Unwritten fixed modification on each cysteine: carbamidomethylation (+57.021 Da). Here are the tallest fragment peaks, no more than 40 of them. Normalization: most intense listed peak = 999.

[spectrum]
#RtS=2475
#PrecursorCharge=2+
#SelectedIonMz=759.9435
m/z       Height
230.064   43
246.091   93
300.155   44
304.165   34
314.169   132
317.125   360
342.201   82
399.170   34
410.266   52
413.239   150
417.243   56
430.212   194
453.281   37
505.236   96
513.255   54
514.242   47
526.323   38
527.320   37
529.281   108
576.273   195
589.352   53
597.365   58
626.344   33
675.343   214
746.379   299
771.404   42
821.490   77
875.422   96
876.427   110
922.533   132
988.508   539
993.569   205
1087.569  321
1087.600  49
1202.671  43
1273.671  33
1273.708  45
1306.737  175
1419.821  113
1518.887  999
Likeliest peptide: VLEAIATYLKLER
Chance of being right: 99%
PTMs: none
Formula: C70H119N17O20
Calculated mass: 1517.8817 Da
Error: -6.1 ppm
Bond coverage: 9 of 12
Residues whose order the peaks leave open: Y8-K10, E12-R13
Marked peaks:
y2: 304.17
internal LEA: 314.17
b3: 342.20
b4: 413.24
y3: 417.24
b5: 526.32
y10^2: 589.35
b6: 597.37
y6: 821.49
y7: 922.53
y8: 993.57
y11: 1306.74
y12: 1419.82
prec: 1518.89

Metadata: The sample was obtained from Caulobacter vibrioides NA1000. The sample: strain: NA1000; material: whole cells. Digested with trypsin. Spectrometer: timsTOF Pro.